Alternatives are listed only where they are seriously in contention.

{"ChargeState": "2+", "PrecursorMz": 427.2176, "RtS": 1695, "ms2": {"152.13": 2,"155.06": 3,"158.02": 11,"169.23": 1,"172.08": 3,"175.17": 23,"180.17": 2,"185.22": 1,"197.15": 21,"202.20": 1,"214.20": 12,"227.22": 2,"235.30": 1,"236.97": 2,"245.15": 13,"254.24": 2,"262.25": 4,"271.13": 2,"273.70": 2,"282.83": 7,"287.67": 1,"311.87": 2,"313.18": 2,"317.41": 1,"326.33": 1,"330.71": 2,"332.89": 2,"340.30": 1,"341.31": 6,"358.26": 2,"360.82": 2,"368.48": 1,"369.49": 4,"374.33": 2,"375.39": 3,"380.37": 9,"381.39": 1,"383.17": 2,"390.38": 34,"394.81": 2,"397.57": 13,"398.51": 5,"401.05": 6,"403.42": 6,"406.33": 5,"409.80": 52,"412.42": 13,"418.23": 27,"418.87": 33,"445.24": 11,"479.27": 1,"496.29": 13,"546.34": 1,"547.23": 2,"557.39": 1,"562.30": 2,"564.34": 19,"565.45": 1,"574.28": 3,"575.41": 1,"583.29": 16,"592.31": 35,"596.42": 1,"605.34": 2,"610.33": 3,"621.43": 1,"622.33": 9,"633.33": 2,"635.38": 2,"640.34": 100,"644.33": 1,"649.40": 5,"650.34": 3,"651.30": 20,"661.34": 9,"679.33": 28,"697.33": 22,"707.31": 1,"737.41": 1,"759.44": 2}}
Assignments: y1 (175.17) | y2 (262.25) | y4 (496.29) | y5 (583.29) | y6 (640.34) | b2 (214.20) | b3 (271.13) | b5 (445.24) | b6 (592.31) | b7 (679.33) | y1-NH3 (158.02) | y2-NH3 (245.15) | y6-H2O (622.33) | b2-NH3 (197.15) | b3-NH3 (254.24) | b4-NH3 (341.31) | b6-H2O (574.28) | b7-H2O (661.34) | a6 (564.34) | precursor-H2O++ (418.23) | b6-H2O iso1 (575.41)
Best hit: GRGSSFSR [near certain]
Elemental formula: C34H56N14O12
Share of listed intensity explained: 54%
Backbone bonds with an ion: 6 of 7
Observed mass: 852.421 Da
Residues whose order the peaks leave open: G1-R2

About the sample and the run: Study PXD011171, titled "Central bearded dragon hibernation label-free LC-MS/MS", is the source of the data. Sample species: Pogona vitticeps. Enzymatic digestion was performed using trypsin. Instrument: Orbitrap Fusion Lumos. Fragment m/z values are accurate only to about 0.5.